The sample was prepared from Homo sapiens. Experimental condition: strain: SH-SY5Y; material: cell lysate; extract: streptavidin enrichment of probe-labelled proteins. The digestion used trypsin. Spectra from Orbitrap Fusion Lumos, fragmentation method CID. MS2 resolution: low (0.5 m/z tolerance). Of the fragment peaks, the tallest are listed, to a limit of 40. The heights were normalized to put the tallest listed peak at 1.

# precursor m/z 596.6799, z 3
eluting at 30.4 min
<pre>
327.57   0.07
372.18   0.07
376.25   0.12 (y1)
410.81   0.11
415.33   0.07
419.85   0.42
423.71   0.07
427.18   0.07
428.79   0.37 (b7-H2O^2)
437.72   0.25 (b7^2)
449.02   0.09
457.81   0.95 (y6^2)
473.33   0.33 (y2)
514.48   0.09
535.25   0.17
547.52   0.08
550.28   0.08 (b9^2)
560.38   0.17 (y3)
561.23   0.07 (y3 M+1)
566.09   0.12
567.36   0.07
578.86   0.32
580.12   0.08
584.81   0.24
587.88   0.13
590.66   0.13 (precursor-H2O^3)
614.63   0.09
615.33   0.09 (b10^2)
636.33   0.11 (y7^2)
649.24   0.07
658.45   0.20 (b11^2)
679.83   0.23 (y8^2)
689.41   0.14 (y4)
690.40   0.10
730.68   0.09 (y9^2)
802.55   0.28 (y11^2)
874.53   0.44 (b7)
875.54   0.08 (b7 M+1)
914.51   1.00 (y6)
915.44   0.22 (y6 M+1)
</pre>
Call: AIGSTSK[+229.1629]PQESPK[+229.1629], probability 0.99
Modifications: a TMT 6/10/11-plex tag on K7 and a TMT 6/10/11-plex tag on K13 | Calculated monoisotopic mass: 1787.0195 Da | Precursor error: -0.9 ppm | Backbone bonds with an ion: 9 of 12 | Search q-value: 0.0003 | Protein: DNA repair protein XRCC1 (XRCC1, P18887) | Position in protein: 231-243